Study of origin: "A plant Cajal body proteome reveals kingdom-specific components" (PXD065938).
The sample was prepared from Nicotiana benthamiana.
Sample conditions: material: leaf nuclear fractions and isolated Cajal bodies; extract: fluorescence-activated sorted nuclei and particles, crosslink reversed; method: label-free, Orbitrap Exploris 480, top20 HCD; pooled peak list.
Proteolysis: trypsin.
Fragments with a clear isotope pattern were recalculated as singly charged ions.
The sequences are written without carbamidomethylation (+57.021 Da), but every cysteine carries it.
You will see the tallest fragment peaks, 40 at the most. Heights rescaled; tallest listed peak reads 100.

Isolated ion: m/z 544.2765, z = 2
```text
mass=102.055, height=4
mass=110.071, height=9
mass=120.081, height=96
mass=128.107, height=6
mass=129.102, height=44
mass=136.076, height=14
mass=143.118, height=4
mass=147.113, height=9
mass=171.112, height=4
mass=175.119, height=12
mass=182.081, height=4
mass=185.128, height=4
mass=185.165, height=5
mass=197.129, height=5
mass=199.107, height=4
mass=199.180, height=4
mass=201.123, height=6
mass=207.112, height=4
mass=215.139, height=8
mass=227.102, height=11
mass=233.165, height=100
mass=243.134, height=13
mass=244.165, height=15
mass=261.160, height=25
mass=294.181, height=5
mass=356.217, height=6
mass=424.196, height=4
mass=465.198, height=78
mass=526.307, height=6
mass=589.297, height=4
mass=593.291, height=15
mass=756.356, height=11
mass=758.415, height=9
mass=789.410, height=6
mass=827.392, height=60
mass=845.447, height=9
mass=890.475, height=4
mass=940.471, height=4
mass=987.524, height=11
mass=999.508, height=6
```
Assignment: FIAYKPEGY (99%)
Modified residues: none
Formula: C54H74N10O14
Theoretical neutral mass: 1086.5386 Da
Error: -0.1 ppm
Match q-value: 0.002
Precursor neutral mass: 1086.538 Da
Termini: one end was not made by the enzyme
Residues whose order the peaks leave open: P6-G8
What each peak is:
imm. E 102.055
imm. F 120.081
imm. Y 136.076
y_1 182.081
internal IA 185.128
internal PE-CO 199.107
internal PE 227.102
a_2 233.165
b_2 261.160
y_4 465.198
y_5 593.291
y_6 756.356
y_7 827.392
y_8 940.471